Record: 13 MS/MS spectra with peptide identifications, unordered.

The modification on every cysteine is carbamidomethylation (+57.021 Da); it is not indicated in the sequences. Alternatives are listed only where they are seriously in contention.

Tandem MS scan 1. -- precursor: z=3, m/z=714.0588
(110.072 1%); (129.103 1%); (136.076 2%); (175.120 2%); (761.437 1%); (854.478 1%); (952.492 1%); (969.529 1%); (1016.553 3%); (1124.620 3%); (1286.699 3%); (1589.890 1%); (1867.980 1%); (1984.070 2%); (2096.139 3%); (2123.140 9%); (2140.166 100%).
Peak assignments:
175.120 → y_1
761.437 → y_6
1016.553 → y_9
1286.699 → y_11
1984.070 → y_18
854.478 → b_8
1124.620 → b_10
1589.890 → b_15
2140.166 → precursor
136.076 → imm. Y
Interpretation: RGVIIGEENRPGTPIYNVR
Confidence: good
Error: -0.1 ppm
Bonds covered: 6 of 18
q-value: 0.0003
Protein match: Elongation factor 2 (Tb10.70.2650, Q38BE4)

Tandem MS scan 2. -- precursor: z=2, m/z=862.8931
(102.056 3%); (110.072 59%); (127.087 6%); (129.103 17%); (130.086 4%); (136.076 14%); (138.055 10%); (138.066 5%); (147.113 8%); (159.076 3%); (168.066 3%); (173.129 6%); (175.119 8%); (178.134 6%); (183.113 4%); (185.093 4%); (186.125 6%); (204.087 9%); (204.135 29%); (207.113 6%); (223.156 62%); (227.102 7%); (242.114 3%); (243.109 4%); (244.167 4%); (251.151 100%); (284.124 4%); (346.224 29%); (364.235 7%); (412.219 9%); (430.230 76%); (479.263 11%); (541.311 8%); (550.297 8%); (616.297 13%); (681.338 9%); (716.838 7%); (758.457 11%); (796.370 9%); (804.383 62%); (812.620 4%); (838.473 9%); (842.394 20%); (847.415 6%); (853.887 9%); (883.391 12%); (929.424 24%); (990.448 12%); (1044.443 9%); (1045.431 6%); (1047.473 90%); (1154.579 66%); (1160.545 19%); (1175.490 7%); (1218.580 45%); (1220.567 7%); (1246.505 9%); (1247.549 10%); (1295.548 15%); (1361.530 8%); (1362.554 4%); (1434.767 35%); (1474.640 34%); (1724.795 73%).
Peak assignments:
147.113 → y_1
204.135 → y_2
430.230 → y_4
616.297 → y_6
842.394 → y_8
929.424 → y_9
1044.443 → y_10
1175.490 → y_11
1474.640 → y_14
251.151 → b_2
364.235 → b_3
479.263 → b_4
550.297 → b_5
681.338 → b_6
796.370 → b_7
883.391 → b_8
1295.548 → b_12
129.103 → y_1-H2O
130.086 → y_1-NH3
186.125 → y_2-H2O
412.219 → y_4-H2O
346.224 → b_3-H2O
223.156 → a_2
853.887 → precursor-H2O^2+
185.093 → internal-SP
227.102 → internal-PE
284.124 → internal-PEG
102.056 → imm. E
110.072 → imm. H
Interpretation: HLLDAMDSPEGEPEGK
Confidence: firm
Error: -0.4 ppm
Bonds covered: 11 of 15
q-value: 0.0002
Protein match: Paraflagellar rod component (Tb08.30K1.530, Q57TU7)

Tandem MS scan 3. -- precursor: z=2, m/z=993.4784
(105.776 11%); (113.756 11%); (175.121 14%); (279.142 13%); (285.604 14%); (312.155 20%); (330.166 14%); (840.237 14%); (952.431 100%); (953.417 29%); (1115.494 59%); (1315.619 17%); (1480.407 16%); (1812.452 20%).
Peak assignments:
175.121 → y_1
952.431 → y_8
1115.494 → y_9
1315.619 → y_11
330.166 → b_3
312.155 → b_3-H2O
Interpretation: ISEVNGASLYPYAESTER
Confidence: good
Error: +2.2 ppm
Bonds covered: 5 of 17
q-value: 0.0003
Protein match: V-type proton ATPase subunit a (Tb05.30H13.310, Q57VD3)

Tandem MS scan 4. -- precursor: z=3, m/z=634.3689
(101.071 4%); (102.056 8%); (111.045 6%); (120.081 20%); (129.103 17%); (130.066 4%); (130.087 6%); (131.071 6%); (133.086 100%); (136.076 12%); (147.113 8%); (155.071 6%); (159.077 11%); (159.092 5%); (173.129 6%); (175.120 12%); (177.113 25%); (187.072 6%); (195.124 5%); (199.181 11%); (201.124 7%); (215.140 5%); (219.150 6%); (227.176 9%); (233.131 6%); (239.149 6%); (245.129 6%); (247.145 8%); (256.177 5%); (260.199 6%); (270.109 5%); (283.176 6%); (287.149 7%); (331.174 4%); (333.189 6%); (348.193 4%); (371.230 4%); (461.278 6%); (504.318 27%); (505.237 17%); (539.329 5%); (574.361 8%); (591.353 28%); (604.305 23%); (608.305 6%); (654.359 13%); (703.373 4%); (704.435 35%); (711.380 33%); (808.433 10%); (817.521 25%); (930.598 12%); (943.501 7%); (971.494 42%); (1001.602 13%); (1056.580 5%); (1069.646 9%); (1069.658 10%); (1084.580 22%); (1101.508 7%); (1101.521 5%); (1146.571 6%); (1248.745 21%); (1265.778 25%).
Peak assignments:
147.113 → y_1
260.199 → y_2
504.318 → y_4
591.353 → y_5
704.435 → y_6
817.521 → y_7
930.598 → y_8
256.177 → b_2
539.329 → b_5
654.359 → b_6
711.380 → b_7
808.433 → b_8
971.494 → b_9
1084.580 → b_10
129.103 → y_1-H2O
130.087 → y_1-NH3
239.149 → b_2-NH3
943.501 → a_9
1056.580 → a_10
270.109 → internal-DGP
120.081 → imm. F
136.076 → imm. Y
Interpretation: RVPSVDGPYLILSPFLK
Confidence: firm
Error: +1.4 ppm
Bonds covered: 12 of 16
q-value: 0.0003
Protein match: Uncharacterized protein (Tb10.26.0090, Q389G3)

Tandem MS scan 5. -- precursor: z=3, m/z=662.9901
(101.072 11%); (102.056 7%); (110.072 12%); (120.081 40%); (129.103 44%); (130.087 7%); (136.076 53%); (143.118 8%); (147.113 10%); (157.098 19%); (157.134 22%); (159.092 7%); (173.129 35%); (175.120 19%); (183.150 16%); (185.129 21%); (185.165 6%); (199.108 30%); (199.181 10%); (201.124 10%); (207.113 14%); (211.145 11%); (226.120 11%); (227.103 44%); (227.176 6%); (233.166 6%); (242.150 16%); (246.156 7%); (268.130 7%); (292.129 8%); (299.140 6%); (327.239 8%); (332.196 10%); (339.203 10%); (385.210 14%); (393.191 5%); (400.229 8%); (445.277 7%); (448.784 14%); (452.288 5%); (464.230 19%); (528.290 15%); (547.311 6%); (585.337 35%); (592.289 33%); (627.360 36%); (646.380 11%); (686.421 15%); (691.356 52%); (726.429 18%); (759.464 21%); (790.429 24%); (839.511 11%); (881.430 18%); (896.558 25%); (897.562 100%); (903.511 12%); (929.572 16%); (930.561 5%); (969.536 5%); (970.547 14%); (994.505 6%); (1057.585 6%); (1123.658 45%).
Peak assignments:
175.120 → y_1
246.156 → y_2
393.191 → y_3
464.230 → y_4
592.289 → y_5
691.356 → y_6
790.429 → y_7
903.511 → y_8
157.098 → b_2
400.229 → y_4-CH4SO
528.290 → y_5-CH4SO
627.360 → y_6-CH4SO
726.429 → y_7-CH4SO
839.511 → y_8-CH4SO
226.120 → b_3-H2O
129.103 → a_2
292.129 → internal-SFG
101.072 → imm. Q
102.056 → imm. E
120.081 → imm. F
136.076 → imm. Y
Interpretation: GVSFGDTEYQLVVQAM[Oxidation]AR
Confidence: firm
Error: -1.6 ppm
Bonds covered: 9 of 17
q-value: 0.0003

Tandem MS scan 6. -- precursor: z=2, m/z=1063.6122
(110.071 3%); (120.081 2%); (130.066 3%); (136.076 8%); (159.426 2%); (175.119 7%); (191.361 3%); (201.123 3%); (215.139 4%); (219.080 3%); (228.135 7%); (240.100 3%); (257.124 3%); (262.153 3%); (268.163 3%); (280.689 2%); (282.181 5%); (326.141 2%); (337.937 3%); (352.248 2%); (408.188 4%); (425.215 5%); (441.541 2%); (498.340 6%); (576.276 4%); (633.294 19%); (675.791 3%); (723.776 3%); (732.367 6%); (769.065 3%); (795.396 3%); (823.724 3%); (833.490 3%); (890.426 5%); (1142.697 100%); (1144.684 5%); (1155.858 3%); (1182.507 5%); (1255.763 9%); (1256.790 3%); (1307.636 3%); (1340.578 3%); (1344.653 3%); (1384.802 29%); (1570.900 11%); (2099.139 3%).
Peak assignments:
175.119 → y_1
498.340 → y_4
833.490 → y_7
1142.697 → y_10
1255.763 → y_11
1384.802 → y_12
1570.900 → y_14
201.123 → b_2
282.181 → b_3-H2O
228.135 → internal-VQ
257.124 → internal-QQ
120.081 → imm. F
Interpretation: LSVQQSVELPVLSTFPLLR
Confidence: good
Error: -2.3 ppm
Bonds covered: 8 of 18
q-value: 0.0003
Protein match: Guanine nucleotide-binding protein subunit beta-like protein (Tb10.70.5410, Q38C12)

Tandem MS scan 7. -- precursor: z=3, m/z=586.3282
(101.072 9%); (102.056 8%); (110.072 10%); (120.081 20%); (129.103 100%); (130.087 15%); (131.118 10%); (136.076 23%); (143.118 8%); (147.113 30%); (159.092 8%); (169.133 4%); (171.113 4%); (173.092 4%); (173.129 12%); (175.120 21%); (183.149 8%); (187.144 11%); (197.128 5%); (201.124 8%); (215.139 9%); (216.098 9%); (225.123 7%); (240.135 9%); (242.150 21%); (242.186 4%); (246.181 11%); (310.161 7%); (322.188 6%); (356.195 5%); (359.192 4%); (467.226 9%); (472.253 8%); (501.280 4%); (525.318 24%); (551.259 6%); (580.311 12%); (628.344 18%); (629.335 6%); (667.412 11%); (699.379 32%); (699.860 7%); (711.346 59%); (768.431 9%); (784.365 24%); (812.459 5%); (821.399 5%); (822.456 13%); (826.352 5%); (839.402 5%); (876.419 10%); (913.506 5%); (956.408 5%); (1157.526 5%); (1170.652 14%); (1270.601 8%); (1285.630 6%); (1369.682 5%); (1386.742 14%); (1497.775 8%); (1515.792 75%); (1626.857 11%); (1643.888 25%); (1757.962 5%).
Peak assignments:
147.113 → y_1
246.181 → y_2
1386.742 → y_11
1515.792 → y_12
1643.888 → y_13
242.186 → b_2
1285.630 → b_10
699.860 → b_11^2+
129.103 → y_1-H2O
130.087 → y_1-NH3
1497.775 → y_12-H2O
1626.857 → y_13-NH3
102.056 → imm. E
Interpretation: IKELEEEREELLVK
Confidence: firm
Error: +0.5 ppm
Bonds covered: 7 of 13
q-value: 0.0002
Protein match: 33 kDa inner dynein arm light chain, axonemal, putative (Tb10.26.0070, Q389G1)

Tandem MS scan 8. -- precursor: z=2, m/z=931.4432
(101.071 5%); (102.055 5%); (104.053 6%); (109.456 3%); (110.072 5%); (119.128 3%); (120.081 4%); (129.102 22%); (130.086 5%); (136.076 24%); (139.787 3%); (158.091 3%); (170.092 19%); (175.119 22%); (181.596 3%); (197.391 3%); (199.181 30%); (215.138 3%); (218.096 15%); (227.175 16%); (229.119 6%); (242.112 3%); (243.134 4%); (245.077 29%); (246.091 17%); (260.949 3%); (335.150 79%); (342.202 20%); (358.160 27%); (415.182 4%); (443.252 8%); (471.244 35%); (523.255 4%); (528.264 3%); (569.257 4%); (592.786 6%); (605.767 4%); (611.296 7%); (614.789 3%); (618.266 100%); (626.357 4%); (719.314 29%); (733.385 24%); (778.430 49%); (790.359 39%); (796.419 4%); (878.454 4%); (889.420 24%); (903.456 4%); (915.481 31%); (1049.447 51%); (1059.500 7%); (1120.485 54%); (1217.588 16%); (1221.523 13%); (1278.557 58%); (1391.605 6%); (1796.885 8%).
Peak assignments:
175.119 → y_1
335.150 → y_2
618.266 → y_5
719.314 → y_6
790.359 → y_7
889.420 → y_8
1049.447 → y_9
1120.485 → y_10
1221.523 → y_11
1278.557 → y_12
227.175 → b_2
342.202 → b_3
471.244 → b_4
158.091 → y_1-NH3
199.181 → a_2
443.252 → a_4
215.138 → internal-EL-CO
229.119 → internal-ID
243.134 → internal-EL
245.077 → internal-DE
358.160 → internal-IDE
415.182 → internal-DELG
102.055 → imm. E
Interpretation: IIDELGTACVATPADCR
Confidence: firm
Error: +0.5 ppm
Bonds covered: 13 of 16
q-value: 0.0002
Protein match: NOT1 (Tb10.70.6450, Q38C90)

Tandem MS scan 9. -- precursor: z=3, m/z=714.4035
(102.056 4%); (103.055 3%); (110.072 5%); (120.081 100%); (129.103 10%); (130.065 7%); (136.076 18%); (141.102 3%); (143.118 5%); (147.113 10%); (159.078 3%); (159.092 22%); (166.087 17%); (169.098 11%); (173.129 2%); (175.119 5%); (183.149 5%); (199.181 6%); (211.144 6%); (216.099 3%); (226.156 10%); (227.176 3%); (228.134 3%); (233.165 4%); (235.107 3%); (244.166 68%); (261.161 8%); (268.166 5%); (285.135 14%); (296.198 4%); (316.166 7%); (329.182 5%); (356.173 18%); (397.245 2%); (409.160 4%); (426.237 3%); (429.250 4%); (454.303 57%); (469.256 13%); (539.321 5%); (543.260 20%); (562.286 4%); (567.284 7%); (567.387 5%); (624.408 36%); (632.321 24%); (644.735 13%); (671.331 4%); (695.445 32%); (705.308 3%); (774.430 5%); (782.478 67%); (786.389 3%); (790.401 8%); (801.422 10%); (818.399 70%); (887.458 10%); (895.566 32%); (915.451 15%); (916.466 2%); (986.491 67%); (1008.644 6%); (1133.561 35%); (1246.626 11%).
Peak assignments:
147.113 → y_1
244.166 → y_2
454.303 → y_4
567.387 → y_5
624.408 → y_6
695.445 → y_7
782.478 → y_8
895.566 → y_9
1008.644 → y_10
285.135 → b_2
356.173 → b_3
469.256 → b_4
632.321 → b_5
818.399 → b_6
915.451 → b_7
986.491 → b_8
1133.561 → b_9
567.284 → b_9^2+
129.103 → y_1-H2O
226.156 → y_2-H2O
790.401 → a_6
887.458 → a_7
141.102 → internal-PA-CO
159.078 → internal-SA
169.098 → internal-PA
183.149 → internal-LP-CO
199.181 → internal-LL-CO
211.144 → internal-LP
216.099 → internal-SAG
227.176 → internal-LL
233.165 → internal-FL-CO
261.161 → internal-FL
268.166 → internal-GLP
316.166 → internal-PAF
329.182 → internal-LSAG
429.250 → internal-PAFL
110.072 → imm. H
120.081 → imm. F
136.076 → imm. Y
159.092 → imm. W
Interpretation: FHAIYWPAFLLSAGLPLPK
Confidence: firm
Error: +0.6 ppm
Bonds covered: 16 of 18
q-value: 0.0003
Protein match: methionine--tRNA ligase (Tb10.70.6470, Q38C91)

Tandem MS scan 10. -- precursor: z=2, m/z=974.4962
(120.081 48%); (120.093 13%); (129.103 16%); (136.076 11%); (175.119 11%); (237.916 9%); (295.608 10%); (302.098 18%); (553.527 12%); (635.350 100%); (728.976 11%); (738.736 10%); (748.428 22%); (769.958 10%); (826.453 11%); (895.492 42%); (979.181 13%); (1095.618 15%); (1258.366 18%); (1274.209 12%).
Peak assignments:
175.119 → y_1
635.350 → y_5
748.428 → y_6
895.492 → y_7
1095.618 → y_9
302.098 → b_3
120.081 → imm. F
136.076 → imm. Y
Interpretation: GDELFYQSLFIPTYVR
Confidence: good
Error: +0.0 ppm
Bonds covered: 6 of 15
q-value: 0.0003
Protein match: ethanolamine kinase (Tb11.18.0017, Q386V0)

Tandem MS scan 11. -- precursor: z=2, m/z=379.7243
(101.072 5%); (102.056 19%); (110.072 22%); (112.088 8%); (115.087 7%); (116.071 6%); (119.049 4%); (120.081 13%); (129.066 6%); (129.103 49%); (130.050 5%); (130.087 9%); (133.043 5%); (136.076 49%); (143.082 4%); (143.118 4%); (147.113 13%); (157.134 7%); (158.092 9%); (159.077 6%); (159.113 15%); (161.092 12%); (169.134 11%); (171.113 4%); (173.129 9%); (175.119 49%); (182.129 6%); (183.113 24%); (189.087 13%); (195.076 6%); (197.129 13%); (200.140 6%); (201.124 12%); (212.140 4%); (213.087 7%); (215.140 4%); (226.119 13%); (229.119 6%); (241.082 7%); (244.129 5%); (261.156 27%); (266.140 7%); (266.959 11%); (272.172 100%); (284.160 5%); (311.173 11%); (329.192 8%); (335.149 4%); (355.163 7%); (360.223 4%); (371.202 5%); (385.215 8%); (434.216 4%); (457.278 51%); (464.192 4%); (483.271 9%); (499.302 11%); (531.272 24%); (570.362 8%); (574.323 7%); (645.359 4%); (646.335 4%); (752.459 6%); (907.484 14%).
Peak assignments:
147.113 → y_1
261.156 → y_2
360.223 → y_3
457.278 → y_4
570.362 → y_5
189.087 → b_2
129.103 → y_1-H2O
130.087 → y_1-NH3
244.129 → y_2-NH3
284.160 → b_3-H2O
161.092 → a_2
Interpretation: TSIPVNK
Confidence: firm
Error: +0.8 ppm
Bonds covered: 5 of 6
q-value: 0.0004
Protein match: Uncharacterized protein (Tb11.02.2420, Q385T7)

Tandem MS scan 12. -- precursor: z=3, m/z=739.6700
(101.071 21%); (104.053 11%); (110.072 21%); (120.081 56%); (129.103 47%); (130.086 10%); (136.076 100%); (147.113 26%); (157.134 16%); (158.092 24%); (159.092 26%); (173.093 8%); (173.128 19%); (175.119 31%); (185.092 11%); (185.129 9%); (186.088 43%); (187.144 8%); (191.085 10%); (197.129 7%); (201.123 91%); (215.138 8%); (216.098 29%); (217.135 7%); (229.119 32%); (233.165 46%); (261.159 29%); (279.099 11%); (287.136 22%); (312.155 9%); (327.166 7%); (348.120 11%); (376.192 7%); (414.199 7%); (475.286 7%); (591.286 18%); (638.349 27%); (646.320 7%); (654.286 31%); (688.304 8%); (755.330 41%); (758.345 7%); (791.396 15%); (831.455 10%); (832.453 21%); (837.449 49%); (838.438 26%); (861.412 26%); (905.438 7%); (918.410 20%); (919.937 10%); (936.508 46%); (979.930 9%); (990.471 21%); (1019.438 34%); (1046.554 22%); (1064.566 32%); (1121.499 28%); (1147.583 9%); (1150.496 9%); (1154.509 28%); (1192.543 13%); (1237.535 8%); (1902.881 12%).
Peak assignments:
175.119 → y_1
376.192 → y_3
654.286 → y_5
755.330 → y_6
918.410 → y_7
1019.438 → y_8
1150.496 → y_9
186.088 → b_2
158.092 → a_2
104.053 → imm. M
120.081 → imm. F
136.076 → imm. Y
Interpretation: NASLNKFEYMTYTYDNSR
Confidence: good
Error: +1.7 ppm
Bonds covered: 8 of 17
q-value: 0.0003
Protein match: Tb-292 membrane associated protein (Tb03.5L5.760, Q580S2)

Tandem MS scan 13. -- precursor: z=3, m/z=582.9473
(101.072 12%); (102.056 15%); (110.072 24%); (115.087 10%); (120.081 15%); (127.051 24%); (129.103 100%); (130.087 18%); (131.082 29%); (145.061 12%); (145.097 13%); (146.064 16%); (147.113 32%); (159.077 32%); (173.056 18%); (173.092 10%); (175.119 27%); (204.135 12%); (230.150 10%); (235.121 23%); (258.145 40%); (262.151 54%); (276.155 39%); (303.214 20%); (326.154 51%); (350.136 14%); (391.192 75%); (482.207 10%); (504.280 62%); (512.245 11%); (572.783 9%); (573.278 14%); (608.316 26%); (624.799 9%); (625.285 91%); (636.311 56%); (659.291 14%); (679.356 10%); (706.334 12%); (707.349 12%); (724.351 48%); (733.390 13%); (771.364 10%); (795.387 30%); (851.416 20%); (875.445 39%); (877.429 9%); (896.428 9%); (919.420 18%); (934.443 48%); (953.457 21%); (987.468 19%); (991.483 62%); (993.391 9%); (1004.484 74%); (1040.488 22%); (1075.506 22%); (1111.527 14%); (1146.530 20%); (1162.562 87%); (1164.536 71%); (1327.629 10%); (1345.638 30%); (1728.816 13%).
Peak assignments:
147.113 → y_1
276.155 → y_2
625.285 → y_5
724.351 → y_6
795.387 → y_7
896.428 → y_8
953.457 → y_9
1040.488 → y_10
1111.527 → y_11
624.799 → y_12^2+
1345.638 → y_13
173.056 → b_2
636.311 → b_6
707.349 → b_7
512.245 → b_11^2+
129.103 → y_1-H2O
130.087 → y_1-NH3
258.145 → y_2-H2O
706.334 → y_6-H2O
1327.629 → y_13-H2O
934.443 → b_10-H2O
145.061 → a_2
608.316 → a_6
679.356 → a_7
350.136 → internal-SFD
102.056 → imm. E
110.072 → imm. H
120.081 → imm. F
Interpretation: GDTKPHASGTAVSFDEK
Confidence: firm
Error: -1.1 ppm
Bonds covered: 12 of 16
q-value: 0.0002
Protein match: Cation/H+ exchanger transmembrane domain-containing protein (Tb11.03.0300, Q387G6)

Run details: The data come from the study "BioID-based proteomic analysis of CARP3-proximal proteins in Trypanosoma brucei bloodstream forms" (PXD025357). Sample organism: Trypanosoma brucei. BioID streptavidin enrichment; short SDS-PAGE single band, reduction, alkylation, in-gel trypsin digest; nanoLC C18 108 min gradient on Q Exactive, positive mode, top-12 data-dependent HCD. Digest: trypsin. These spectra were measured on Q Exactive. Peaks come from MaxQuant's processed lists, in which most multiply charged fragments are given as 1+.